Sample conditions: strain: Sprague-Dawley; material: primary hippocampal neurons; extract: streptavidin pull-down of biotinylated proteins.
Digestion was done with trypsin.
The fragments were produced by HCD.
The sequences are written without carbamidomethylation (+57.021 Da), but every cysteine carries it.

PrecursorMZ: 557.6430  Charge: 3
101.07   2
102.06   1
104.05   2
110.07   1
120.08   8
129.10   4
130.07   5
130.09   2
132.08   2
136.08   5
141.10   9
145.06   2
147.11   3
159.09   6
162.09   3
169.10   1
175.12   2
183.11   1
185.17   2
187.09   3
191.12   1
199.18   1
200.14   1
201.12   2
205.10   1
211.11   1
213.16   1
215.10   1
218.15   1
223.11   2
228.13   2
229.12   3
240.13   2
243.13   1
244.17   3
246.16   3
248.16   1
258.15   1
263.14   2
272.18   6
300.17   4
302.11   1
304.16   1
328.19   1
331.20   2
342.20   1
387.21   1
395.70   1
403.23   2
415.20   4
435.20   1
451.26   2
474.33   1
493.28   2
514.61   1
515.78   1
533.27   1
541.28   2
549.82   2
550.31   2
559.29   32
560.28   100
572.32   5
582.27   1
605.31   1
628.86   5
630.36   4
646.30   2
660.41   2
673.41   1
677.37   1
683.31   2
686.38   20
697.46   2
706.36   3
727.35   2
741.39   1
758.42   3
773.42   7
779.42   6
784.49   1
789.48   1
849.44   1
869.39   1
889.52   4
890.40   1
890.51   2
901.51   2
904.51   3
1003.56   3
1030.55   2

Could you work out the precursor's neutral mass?
1669.907 Da; that is (m/z − 1.00728) times 3.

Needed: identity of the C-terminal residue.
Lysine (K).

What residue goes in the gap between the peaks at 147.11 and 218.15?
Gap 71.04: alanine (A), residue mass 71.04.

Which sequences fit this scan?
#1 LWDLLEKPNSSVAAK | very strong

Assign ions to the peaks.
y13^2 = 686.38, y8 = 773.42, a2 = 272.18, y14^2 = 779.42, imm W = 159.09, y11^2 = 572.32, y12^2 = 628.86, y1-18 = 129.10, b2 = 300.17, b3 = 415.20, y1 = 147.11, internal-SVA-18 = 240.13, y2-17 = 201.12, y10 = 1030.55, y9 = 901.51, y9^2 = 451.26, y1-17 = 130.09, y2-18 = 200.14, y2 = 218.15, internal-DLL = 342.20, y10^2 = 515.78, y8^2 = 387.21, internal-SVA = 258.15, imm E = 102.06, y13-18^2 = 677.37

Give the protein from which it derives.
Potassium voltage-gated channel subfamily B member 2 (Kcnb2, Q63099), residues 179 to 193 (not unique: other genes encoding it, 1).

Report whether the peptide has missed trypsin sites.
None present.

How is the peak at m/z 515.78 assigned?
The peak at m/z 515.78 is the ion y10^2, which here means the last 10 residues (EKPNSSVAAK), charge 2+.

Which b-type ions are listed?
b2 and b3.